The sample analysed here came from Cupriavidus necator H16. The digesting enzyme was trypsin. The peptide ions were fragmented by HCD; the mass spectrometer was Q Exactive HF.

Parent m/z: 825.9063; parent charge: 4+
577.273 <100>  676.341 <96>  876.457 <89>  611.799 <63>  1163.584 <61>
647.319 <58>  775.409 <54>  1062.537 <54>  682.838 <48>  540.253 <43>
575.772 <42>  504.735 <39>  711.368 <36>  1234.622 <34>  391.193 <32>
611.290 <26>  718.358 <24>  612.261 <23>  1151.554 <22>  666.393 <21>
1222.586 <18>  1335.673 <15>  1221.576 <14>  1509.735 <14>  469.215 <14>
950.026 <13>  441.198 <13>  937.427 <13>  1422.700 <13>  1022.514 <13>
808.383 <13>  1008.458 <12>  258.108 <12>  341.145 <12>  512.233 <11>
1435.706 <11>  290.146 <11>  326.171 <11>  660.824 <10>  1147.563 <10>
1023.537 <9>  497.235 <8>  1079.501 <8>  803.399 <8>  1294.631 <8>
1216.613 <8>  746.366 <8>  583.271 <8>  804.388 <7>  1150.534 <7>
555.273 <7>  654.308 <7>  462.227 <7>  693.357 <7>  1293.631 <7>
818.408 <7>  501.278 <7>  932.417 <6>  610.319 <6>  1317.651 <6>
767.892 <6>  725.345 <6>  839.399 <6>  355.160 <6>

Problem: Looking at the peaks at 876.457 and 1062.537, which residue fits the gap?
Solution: Peak-to-peak difference 186.080; matches tryptophan (W), residue mass 186.079.

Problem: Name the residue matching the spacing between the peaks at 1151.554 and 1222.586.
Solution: The gap is 71.032, which matches alanine (A), residue mass 71.037.

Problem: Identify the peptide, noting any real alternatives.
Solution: ITPQDGVDPVEAAAAVAGESSTATWTVVWTDR, probability 0.99

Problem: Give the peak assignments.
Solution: {"internal AGE": 258.108, "y2": 290.146, "internal PVE": 326.171, "internal PQD": 341.145, "y3": 391.193, "internal DPVE": 441.198, "internal PQDGV": 497.235, "b5": 555.273, "y4": 577.273, "internal PQDGVD": 612.261, "y5": 676.341, "b7-H2O": 693.357, "b7": 711.368, "y13-H2O++": 746.366, "y6": 775.409, "b8-H2O": 808.383, "y15-H2O++": 839.399, "y7": 876.457, "b10": 1022.514, "y8": 1062.537, "b11": 1151.554, "y9": 1163.584, "y10-H2O": 1216.613, "b12": 1222.586, "y10": 1234.622, "b13": 1293.631, "b13 iso1": 1294.631, "y11-H2O": 1317.651, "y11": 1335.673, "y12": 1422.700, "b15": 1435.706, "y13": 1509.735}

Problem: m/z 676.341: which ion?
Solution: What appears at m/z 676.341 is y5, namely the last 5 residues (VWTDR), charge 1+.

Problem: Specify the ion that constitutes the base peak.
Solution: The peak at m/z 577.273 belongs to y4, i.e. the last 4 residues (WTDR), charge 1+.